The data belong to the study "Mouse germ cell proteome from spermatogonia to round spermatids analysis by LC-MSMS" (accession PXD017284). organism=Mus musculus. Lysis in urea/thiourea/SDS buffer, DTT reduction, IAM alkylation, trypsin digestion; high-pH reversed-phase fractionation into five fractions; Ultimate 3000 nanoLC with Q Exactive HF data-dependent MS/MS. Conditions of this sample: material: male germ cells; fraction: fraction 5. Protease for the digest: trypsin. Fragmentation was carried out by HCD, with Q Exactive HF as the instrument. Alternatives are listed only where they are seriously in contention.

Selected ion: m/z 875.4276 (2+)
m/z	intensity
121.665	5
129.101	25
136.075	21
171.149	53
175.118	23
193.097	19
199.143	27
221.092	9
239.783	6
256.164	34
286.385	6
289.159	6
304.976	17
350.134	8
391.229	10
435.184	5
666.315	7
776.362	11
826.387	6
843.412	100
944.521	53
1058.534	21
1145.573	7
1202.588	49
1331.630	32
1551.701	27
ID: VVGYEGSSKPFFYNR
Conf.: 99%
Modifications: none
Chemical formula: C82H116N20O23
Theoretical neutral mass: 1748.8522 Da
Mass error: -6.6 ppm
Backbone bonds with an ion: 9 of 14
Neutral mass: 1748.841 Da
Explained peaks: 136.075 -> imm(Y), 171.149 -> a2, 175.118 -> y1, 193.097 -> GY-CO internal, 199.143 -> b2, 221.092 -> GY internal, 256.164 -> b3, 289.159 -> y2, 350.134 -> GYE internal, 666.315 -> y11^2+, 776.362 -> y13^2+, 826.387 -> y6-NH3, 843.412 -> y6, 1058.534 -> y8, 1145.573 -> y9, 1202.588 -> y10, 1331.630 -> y11, 1551.701 -> y13